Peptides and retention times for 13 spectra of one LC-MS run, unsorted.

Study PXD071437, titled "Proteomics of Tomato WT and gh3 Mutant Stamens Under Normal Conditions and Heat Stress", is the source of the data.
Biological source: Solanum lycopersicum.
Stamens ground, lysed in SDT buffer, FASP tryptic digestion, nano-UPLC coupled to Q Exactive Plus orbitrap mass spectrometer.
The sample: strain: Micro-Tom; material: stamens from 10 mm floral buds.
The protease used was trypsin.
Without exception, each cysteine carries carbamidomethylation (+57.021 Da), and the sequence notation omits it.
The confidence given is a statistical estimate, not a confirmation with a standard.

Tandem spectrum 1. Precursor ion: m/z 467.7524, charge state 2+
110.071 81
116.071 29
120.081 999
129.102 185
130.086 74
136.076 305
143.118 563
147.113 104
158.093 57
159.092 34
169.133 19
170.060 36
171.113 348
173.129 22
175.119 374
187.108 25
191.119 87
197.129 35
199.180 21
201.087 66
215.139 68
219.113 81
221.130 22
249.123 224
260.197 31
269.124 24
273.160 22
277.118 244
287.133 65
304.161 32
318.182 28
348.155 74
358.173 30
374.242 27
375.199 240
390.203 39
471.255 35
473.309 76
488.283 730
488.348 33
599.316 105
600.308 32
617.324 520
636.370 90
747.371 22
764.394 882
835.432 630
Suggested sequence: VAFELAER, very strong, 99%
Labelled peaks:
imm F	120.081
a2+	143.118
y1-NH3+	158.093
b2+	171.113
y1+	175.119
internal AF-CO	191.119
internal AE	201.087
internal AF	219.113
internal FE-CO	249.123
internal FE	277.118
y2-NH3+	287.133
y2+	304.161
b3+	318.182
internal AFE	348.155
y3-NH3+	358.173
y3+	375.199
internal FEL	390.203
y4-NH3+	471.255
y4+	488.283
y5-H2O+	599.316
y5+	617.324
y6-NH3+	747.371
y6+	764.394
y7+	835.432
Eluted at 55.1 min

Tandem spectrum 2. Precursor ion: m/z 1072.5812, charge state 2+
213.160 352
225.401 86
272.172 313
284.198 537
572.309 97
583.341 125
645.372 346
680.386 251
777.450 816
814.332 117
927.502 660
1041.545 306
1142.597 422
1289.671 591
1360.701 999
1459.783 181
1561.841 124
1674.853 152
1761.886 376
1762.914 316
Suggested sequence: LVAVSNTVAFTNPNAPLYPR, very strong, 99%
Labelled peaks:
b2+	213.160
y2+	272.172
b3+	284.198
y5+	645.372
y8+	927.502
y9+	1041.545
y10+	1142.597
y11+	1289.671
y12+	1360.701
y13+	1459.783
y15+	1674.853
y16+	1761.886
Eluted at 77.5 min

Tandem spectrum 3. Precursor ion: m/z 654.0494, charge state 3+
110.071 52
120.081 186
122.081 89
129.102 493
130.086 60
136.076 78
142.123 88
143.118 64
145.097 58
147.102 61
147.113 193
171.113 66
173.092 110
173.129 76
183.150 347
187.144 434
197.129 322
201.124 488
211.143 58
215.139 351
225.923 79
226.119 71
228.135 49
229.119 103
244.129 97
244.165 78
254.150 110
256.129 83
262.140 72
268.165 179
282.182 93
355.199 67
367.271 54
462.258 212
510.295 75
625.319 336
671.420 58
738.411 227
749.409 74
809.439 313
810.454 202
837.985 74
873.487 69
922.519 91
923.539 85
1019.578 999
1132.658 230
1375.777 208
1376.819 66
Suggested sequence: ITATVVDKLPLAIYSLDK, very strong, 99%
Labelled peaks:
y1-H2O+	129.102
y1-NH3+	130.086
imm Y	136.076
internal TA-CO	145.097
y1+	147.113
internal TA	173.092
internal TV-CO	173.129
internal LP-CO	183.150
a2+	187.144
b2-H2O+	197.129
internal TV	201.124
internal LP	211.143
b2+	215.139
internal LD	229.119
y2-H2O+	244.129
y2+	262.140
b3-H2O+	268.165
internal PLA	282.182
y4+	462.258
y9++	510.295
y5+	625.319
y6+	738.411
y7+	809.439
y15++	837.985
y8+	922.519
y9+	1019.578
y10+	1132.658
y12+	1375.777
Eluted at 91.2 min

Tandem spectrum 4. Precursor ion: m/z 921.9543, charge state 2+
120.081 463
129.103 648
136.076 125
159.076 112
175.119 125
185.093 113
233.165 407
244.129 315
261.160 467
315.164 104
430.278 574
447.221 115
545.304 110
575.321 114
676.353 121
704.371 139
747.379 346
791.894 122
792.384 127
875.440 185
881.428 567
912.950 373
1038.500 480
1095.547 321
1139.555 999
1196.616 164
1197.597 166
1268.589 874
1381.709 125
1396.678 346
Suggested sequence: LFADKETYQAMDALAR, very strong, 99%
Labelled peaks:
imm F	120.081
imm Y	136.076
y1+	175.119
a2+	233.165
internal DK	244.129
b2+	261.160
internal ADK	315.164
y4+	430.278
b4+	447.221
y5+	545.304
b5+	575.321
y6+	676.353
b6+	704.371
y7+	747.379
y14++	791.894
y8+	875.440
precursor-H2O++	912.950
y9+	1038.500
y10+	1139.555
y11+	1268.589
y12+	1396.678
Eluted at 70.2 min

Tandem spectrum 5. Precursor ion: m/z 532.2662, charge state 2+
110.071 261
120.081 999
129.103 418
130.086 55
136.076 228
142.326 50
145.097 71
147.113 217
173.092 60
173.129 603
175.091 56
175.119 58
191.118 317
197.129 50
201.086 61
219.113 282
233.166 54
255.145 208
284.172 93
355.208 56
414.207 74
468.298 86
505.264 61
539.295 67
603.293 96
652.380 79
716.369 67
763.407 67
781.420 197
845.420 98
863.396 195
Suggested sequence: FAELTM(ox)AHK, very strong, 99%
Labelled peaks:
imm H	110.071
imm F	120.081
y1-H2O+	129.103
y1-NH3+	130.086
y1+	147.113
internal AE-CO	173.092
a2+	191.118
internal AE	201.086
b2+	219.113
y2+	284.172
y3+	355.208
y7-H2O++	414.207
y5-CH4SO+	539.295
y5+	603.293
y6-CH4SO+	652.380
y7-CH4SO+	781.420
y7+	845.420
Eluted at 33.1 min

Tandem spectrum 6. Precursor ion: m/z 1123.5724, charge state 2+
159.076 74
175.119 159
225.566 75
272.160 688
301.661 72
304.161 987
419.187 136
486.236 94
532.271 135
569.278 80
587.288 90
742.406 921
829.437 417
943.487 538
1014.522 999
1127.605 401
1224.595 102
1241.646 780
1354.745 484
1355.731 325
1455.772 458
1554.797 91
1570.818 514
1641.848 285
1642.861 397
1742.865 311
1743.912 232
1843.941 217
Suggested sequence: SAIMTTADTLNLANSPILDER, very strong, 99%
Labelled peaks:
b2+	159.076
y1+	175.119
b3+	272.160
y2+	304.161
y3+	419.187
b5-H2O+	486.236
y4+	532.271
b6-H2O+	587.288
y6+	742.406
y7+	829.437
y8+	943.487
y9+	1014.522
y10+	1127.605
y11+	1241.646
y12+	1354.745
y13+	1455.772
y14+	1570.818
y15+	1641.848
y15+ isotope	1642.861
y16+	1742.865
y17+	1843.941
Eluted at 86.5 min

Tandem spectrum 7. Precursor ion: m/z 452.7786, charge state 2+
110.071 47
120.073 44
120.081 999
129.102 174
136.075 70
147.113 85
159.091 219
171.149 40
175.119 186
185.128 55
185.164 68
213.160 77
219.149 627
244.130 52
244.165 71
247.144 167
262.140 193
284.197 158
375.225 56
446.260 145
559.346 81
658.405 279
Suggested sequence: FVVLALDK, very strong, 99%
Labelled peaks:
imm F	120.081
y1-H2O+	129.102
y1+	147.113
internal LA	185.128
internal VL-CO	185.164
internal VL	213.160
a2+	219.149
y2-H2O+	244.130
b2+	247.144
y2+	262.140
internal VLA	284.197
y3+	375.225
y4+	446.260
y5+	559.346
Eluted at 70.4 min

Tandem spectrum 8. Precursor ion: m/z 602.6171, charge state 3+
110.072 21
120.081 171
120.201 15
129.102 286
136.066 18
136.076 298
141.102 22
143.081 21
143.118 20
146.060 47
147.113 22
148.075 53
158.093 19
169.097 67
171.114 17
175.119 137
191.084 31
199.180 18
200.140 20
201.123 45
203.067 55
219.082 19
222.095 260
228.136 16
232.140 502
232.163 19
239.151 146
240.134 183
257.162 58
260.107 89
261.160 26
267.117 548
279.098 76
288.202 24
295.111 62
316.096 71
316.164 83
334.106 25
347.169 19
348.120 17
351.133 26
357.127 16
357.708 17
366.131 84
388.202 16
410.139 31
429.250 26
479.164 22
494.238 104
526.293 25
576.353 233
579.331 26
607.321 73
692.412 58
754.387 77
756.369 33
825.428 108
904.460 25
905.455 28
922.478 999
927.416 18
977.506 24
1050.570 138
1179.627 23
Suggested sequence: MYDSMQKPAFIFDGR, very strong, 99%
Labelled peaks:
imm F	120.081
imm Y	136.076
internal PA-CO	141.102
y1-NH3+	158.093
internal PA	169.097
y1+	175.119
internal SM-CO	191.084
internal DS	203.067
internal SM	219.082
y2+	232.140
internal QK	257.162
internal MQ	260.107
internal FI	261.160
a2+	267.117
internal YD	279.098
b2+	295.111
internal DSM-H2O	316.096
internal PAF	316.164
internal DSM	334.106
y3+	347.169
internal YDS-H2O	348.120
internal YDS	366.131
internal MQK	388.202
b3+	410.139
internal PAFI	429.250
b4-H2O+	479.164
y4+	494.238
y5+	607.321
y6+	754.387
y13++	756.369
y7+	825.428
y8-H2O+	904.460
y8-NH3+	905.455
y8+	922.478
y9+	1050.570
Eluted at 71.2 min

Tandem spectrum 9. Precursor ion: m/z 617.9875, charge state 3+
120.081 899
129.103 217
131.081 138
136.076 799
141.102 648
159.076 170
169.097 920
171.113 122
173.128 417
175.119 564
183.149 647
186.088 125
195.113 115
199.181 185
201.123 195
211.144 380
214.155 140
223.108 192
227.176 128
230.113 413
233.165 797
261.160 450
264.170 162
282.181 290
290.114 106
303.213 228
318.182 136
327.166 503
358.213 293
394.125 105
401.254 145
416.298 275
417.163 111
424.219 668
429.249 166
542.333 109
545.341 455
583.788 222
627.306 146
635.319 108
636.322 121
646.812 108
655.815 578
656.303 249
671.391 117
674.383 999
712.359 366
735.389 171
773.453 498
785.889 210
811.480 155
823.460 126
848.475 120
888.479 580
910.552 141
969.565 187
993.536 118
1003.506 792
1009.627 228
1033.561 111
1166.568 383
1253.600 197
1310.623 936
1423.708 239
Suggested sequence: APIFLGSYDDVEEIKR, very strong, 99%
Labelled peaks:
imm F	120.081
imm Y	136.076
a2+	141.102
b2+	169.097
internal LG	171.113
y1+	175.119
internal PI-CO	183.149
internal PI	211.144
internal IF-CO	233.165
internal IF	261.160
b3-H2O+	264.170
b3+	282.181
y2+	303.213
internal FLG	318.182
internal PIF	358.213
internal YDD	394.125
a4+	401.254
y3+	416.298
b4+	429.249
b5+	542.333
y4+	545.341
y9++	583.788
y10++	627.306
y11-H2O++	646.812
y11++	655.815
y5+	674.383
y12++	712.359
y6+	773.453
y13++	785.889
y7+	888.479
y8+	1003.506
y9+	1166.568
y10+	1253.600
y11+	1310.623
y12+	1423.708
Eluted at 72.1 min

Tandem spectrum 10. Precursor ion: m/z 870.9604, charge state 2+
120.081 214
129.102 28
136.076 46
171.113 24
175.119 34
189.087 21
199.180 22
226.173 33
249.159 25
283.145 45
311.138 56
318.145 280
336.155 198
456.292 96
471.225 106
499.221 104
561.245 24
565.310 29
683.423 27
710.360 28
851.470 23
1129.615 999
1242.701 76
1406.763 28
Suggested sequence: STFYIPYWNIPLAR, very strong, 99%
Labelled peaks:
imm F	120.081
imm Y	136.076
y1+	175.119
b2+	189.087
internal FY-CO	283.145
internal FY	311.138
b3-H2O+	318.145
b3+	336.155
y4+	456.292
a4+	471.225
b4+	499.221
internal PYWN	561.245
y9++	565.310
y6+	683.423
y9+	1129.615
y10+	1242.701
Eluted at 104.7 min

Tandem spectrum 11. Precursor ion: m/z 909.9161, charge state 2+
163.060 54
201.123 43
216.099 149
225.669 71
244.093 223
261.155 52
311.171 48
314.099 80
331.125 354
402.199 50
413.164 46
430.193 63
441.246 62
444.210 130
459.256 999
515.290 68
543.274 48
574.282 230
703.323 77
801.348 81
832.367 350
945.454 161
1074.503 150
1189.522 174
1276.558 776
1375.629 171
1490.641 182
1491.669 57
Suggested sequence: LSQDVSDEIEEDPTGGK, very strong, 99%
Labelled peaks:
b2+	201.123
internal SQ	216.099
internal QD	244.093
y3+	261.155
b3-H2O+	311.171
internal SQD	331.125
internal SQDV	430.193
y5-H2O+	441.246
b4+	444.210
y5+	459.256
b5+	543.274
y6+	574.282
y7+	703.323
y15-NH3++	801.348
y8+	832.367
y9+	945.454
y10+	1074.503
y11+	1189.522
y12+	1276.558
y13+	1375.629
y14+	1490.641
Eluted at 47.4 min

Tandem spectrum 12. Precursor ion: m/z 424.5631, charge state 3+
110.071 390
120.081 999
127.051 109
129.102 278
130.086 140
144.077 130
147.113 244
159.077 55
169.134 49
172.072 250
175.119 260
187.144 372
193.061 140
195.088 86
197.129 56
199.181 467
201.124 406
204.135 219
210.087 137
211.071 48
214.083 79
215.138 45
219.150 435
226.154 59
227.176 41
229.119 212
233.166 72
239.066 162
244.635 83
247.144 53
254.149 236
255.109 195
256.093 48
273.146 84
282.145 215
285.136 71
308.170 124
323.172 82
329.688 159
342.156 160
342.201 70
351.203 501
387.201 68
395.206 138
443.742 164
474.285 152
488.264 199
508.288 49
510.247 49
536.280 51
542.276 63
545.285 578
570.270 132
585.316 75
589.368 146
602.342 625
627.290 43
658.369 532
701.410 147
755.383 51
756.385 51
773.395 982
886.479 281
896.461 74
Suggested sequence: NGTIIDLGHFGK, very strong, 99%
Labelled peaks:
imm H	110.071
imm F	120.081
y1-H2O+	129.102
y1-NH3+	130.086
a2+	144.077
y1+	147.113
internal GT	159.077
b2+	172.072
internal TI-CO	187.144
internal GH	195.088
internal TI-H2O	197.129
internal II-CO	199.181
internal ID-CO	201.124
y2+	204.135
internal TI	215.138
internal II	227.176
internal ID	229.119
y4++	244.635
b3-H2O+	255.109
b3-NH3+	256.093
y5++	273.146
internal HF	285.136
internal LGH	308.170
y6++	329.688
internal GHF	342.156
internal IID	342.201
y3+	351.203
y7++	387.201
y8++	443.742
y4+	488.264
y5+	545.285
y6+	658.369
y7-H2O+	755.383
y7+	773.395
y8+	886.479
Eluted at 66.4 min

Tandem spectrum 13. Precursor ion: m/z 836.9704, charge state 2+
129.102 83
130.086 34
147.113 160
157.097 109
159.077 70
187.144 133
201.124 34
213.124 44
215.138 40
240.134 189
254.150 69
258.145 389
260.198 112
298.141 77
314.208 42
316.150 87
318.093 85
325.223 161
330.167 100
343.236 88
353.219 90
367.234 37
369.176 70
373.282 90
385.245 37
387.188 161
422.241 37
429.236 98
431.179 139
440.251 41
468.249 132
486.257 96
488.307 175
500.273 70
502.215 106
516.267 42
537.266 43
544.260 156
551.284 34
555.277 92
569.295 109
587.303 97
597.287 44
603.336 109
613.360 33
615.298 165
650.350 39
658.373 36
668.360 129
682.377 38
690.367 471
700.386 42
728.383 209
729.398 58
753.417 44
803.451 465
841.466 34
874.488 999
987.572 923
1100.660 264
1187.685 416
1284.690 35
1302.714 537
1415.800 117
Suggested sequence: VGTLDSLLALSDDLIK, very strong, 99%
Labelled peaks:
a2+	129.102
y1-NH3+	130.086
y1+	147.113
b2+	157.097
internal GT	159.077
internal TL-CO	187.144
internal SL	201.124
internal TL	215.138
b3-H2O+	240.134
b3+	258.145
y2+	260.198
internal LDS-H2O	298.141
internal SLL	314.208
internal LDS	316.150
internal SDD	318.093
internal TLD	330.167
b4-H2O+	353.219
y3+	373.282
internal SLLA	385.245
internal GTLD	387.188
y8-NH3++	429.236
internal LSDD	431.179
b5-H2O+	468.249
b5+	486.257
y4+	488.307
b6-H2O+	555.277
y5+	603.336
b7-H2O+	668.360
y6+	690.367
y7+	803.451
y8+	874.488
y9+	987.572
y10+	1100.660
y11+	1187.685
y12+	1302.714
y13+	1415.800
Eluted at 112.8 min